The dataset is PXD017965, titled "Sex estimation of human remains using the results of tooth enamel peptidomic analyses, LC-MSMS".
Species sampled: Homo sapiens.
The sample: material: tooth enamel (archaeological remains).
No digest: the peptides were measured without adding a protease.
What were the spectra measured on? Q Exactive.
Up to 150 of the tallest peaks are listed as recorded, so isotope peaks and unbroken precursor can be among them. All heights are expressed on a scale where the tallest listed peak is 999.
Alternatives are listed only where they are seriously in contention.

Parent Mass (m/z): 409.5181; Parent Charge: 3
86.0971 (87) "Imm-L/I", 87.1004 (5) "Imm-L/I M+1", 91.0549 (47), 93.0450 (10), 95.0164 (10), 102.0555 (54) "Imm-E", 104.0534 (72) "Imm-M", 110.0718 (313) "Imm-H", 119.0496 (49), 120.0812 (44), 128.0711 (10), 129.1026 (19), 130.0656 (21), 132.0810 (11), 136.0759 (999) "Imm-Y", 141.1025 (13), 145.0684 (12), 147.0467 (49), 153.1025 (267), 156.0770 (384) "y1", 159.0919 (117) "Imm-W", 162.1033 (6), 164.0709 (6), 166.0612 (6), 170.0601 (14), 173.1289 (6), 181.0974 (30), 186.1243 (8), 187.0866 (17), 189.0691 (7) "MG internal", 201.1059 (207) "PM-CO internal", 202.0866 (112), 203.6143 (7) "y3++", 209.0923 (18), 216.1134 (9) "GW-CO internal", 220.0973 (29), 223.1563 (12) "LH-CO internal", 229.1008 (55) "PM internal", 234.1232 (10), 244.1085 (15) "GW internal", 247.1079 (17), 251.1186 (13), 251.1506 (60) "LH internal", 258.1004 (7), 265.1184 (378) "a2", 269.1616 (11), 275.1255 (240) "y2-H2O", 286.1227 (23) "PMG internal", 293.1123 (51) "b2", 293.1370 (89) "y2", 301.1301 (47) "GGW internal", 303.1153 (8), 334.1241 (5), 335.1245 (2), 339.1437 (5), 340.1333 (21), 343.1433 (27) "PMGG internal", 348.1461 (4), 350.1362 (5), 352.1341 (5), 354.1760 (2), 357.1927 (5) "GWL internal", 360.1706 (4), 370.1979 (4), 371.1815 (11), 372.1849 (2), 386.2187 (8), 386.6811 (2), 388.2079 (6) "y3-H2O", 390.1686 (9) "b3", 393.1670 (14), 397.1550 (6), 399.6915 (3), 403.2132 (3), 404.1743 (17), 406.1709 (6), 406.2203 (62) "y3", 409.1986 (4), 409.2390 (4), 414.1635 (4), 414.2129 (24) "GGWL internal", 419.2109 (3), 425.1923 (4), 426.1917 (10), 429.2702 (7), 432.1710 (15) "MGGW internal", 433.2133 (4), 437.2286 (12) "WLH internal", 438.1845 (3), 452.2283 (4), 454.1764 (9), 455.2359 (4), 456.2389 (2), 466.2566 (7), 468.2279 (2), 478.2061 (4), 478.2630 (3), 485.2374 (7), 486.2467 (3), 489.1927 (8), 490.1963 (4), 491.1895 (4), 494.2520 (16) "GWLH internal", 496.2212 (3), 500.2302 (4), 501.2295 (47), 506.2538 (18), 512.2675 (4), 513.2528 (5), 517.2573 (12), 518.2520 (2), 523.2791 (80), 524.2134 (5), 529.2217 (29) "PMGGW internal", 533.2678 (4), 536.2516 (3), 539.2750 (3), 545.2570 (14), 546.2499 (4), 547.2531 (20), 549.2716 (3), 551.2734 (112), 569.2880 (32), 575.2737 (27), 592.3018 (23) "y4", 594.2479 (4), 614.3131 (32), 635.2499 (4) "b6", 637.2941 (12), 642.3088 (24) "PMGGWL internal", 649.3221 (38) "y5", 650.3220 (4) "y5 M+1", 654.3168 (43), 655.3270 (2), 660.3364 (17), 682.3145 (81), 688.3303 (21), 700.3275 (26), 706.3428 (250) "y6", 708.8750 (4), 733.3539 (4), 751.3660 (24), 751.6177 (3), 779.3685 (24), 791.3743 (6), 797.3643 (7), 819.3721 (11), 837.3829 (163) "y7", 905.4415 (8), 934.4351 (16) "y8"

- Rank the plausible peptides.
  YEPMGGWLHH, probability 0.99

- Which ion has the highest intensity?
  m/z 136.0759 corresponds to Imm-Y, i.e. the immonium ion of tyrosine.